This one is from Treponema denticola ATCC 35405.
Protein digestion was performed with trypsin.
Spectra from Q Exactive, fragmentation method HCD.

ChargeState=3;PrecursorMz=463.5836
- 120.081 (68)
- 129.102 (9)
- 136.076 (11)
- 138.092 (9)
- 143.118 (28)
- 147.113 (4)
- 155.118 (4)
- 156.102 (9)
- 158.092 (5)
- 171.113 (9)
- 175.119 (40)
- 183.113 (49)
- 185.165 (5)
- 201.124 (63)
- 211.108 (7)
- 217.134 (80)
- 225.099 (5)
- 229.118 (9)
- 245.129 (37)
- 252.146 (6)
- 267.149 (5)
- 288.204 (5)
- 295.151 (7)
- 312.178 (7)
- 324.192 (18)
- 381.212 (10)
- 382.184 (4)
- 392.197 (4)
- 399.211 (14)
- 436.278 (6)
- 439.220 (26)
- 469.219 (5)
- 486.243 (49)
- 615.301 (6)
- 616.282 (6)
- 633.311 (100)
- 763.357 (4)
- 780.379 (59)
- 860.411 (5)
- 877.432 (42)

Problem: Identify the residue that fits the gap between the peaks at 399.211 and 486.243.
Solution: For a gap of 87.032, the match is serine (S), with residue mass 87.032.

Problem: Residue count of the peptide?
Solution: Residue count: 12.

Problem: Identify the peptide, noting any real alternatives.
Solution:
  EVLGIPFFSSHR - 99%

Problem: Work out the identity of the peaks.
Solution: y5 at 633.311; internal PF-CO at 217.134; F immonium at 120.081; a2 at 201.124; y6 at 780.379; y4 at 486.243; y7 at 877.432; y1 at 175.119; internal PF at 245.129; internal LG-CO at 143.118; y7 2+ at 439.220; b3-H2O at 324.192; y3 at 399.211; b4-H2O at 381.212; internal LG at 171.113; b2 at 229.118; y2-NH3 at 295.151; y2 at 312.178; b2-H2O at 211.108; y5-NH3 at 616.282; y5-H2O at 615.301; y1-NH3 at 158.092; internal SH at 225.099; y7-NH3 at 860.411; y4-NH3 at 469.219; y3-NH3 at 382.184; y6-NH3 at 763.357; internal PFF at 392.197

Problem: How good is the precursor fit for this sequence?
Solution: The calculated m/z is 463.5822, so the error is +3.0 ppm.

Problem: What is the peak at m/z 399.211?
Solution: The identity of the m/z 399.211 peak is y3: the last 3 residues (SHR), charge 1+.

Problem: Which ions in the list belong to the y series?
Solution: y1, y2, y3, y4, y5, y6 and y7.